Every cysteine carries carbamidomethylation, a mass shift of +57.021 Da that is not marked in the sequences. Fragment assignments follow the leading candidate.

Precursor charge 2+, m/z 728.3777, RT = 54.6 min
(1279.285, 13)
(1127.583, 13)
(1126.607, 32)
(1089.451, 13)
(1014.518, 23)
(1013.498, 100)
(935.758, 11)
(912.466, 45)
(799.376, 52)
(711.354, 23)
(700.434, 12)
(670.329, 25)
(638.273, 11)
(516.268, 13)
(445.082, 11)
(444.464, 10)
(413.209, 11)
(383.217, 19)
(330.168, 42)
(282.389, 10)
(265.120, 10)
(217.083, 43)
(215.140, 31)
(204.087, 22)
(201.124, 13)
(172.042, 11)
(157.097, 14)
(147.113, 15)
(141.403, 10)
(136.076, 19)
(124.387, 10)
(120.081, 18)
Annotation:
383.217 y3 +HAR
670.329 y6 +TAD
799.376 y7 +E
912.466 y8 +I
1013.498 y9 +T
1126.607 y10 +I
217.083 b2 +TD
330.168 b3 +I
215.140 int. IT
Proposed sequence: TDIITIETADHAR (prob. 0.99)
Modifications: none; Molecular formula: C61H102N18O23; Calculated mass: 1454.7365 Da; Precursor error: +3.0 ppm; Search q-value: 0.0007; Source protein: Major vault protein (mvp, Q6P3L0); Protein positions: 538-550; Residues the ladder does not order: T1-D2, T8-D10, H11-R13

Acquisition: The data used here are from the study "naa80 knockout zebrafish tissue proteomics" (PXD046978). The sample was obtained from Danio rerio. Sample details: material: gut; genotype: wild type. The proteins underwent trypsin digestion. Spectra from Orbitrap Exploris 480, fragmentation method HCD.